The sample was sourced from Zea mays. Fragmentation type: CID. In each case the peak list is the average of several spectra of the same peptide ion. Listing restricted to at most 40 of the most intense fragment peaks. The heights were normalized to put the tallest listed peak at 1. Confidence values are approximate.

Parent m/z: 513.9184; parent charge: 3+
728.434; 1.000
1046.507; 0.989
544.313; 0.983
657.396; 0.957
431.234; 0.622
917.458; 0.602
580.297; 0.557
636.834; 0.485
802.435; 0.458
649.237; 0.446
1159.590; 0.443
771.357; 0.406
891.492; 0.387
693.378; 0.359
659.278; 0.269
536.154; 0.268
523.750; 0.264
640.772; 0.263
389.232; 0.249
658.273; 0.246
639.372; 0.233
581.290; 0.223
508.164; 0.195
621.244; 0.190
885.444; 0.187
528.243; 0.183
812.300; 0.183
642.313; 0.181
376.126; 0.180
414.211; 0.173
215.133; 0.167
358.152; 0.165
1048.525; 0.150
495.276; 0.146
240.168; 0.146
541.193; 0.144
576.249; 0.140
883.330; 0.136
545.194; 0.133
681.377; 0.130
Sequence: TC[+57.0215]NC[+57.0215]IYALLQQR, very strong
Formula: C64H106N20O20S2 | Calculated monoisotopic mass: 1538.7334 Da | Intensity explained: 42% | Bond coverage: 7 of 11 | Residues whose order the peaks leave open: T1-N3, Q10-R12
Annotation:
- 728.434: y6
- 544.313: y4
- 657.396: y5
- 431.234: y3
- 649.237: b5
- 891.492: y7
- 536.154: b4
- 508.164: a4
- 621.244: a5
- 812.300: b6
- 376.126: b3
- 414.211: y3-NH3
- 883.330: b7